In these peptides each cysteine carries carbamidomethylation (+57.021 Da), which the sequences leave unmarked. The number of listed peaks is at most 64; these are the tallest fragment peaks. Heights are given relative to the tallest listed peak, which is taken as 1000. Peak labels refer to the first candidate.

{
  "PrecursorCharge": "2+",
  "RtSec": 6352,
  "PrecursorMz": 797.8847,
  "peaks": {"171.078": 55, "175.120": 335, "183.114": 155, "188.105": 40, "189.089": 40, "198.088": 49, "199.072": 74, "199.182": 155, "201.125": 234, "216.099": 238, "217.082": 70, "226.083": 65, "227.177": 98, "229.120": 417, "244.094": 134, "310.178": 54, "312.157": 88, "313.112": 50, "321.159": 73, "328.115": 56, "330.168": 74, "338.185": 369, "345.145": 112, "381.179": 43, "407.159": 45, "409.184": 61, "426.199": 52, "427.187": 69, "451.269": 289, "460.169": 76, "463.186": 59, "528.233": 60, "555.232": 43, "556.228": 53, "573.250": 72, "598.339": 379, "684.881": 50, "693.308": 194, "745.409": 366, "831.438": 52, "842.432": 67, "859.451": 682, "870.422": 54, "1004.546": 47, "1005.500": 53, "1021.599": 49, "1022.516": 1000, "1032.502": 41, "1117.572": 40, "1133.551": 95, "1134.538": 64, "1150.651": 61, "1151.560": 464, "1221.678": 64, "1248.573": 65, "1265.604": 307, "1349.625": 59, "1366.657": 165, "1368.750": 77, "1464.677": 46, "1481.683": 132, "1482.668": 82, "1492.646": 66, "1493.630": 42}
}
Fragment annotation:
y7: 1022.516
y6: 859.451
y8: 1151.560
b2: 229.120
y4: 598.339
y2: 338.185
y5: 745.409
y1: 175.120
y9: 1265.604
y3: 451.269
int TN: 216.099
a2: 201.125
y10: 1366.657
int NE: 244.094
y11: 1481.683
int TNE: 345.145
y8-H2O: 1133.551
b3-H2O: 312.157
int DTNE: 460.169
int DT-H2O: 199.072
b3: 330.168
y2-NH3: 321.159
b5: 573.250
int DT: 217.082
b4-NH3: 427.187
y6-NH3: 842.432
int NE-H2O: 226.083
y9-NH3: 1248.573
y8-NH3: 1134.538
y10-NH3: 1349.625
b5-NH3: 556.228
b4-H2O: 426.199
int TN-H2O: 198.088
int NEY: 407.159
int TN-CO: 188.105
int DT-CO: 189.089
Proposed peptide: LDTNEYNFFIYR (99%)
Modified residues: none
Chemical formula: C75H103N17O22
Matched intensity: 78%
Order taken from the database: none

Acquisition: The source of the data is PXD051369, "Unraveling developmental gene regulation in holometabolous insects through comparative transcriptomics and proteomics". Biological source: Bombyx mori. Enzyme used for proteolysis: trypsin. The instrument in this experiment was Orbitrap Exploris 480; ions were fragmented by HCD.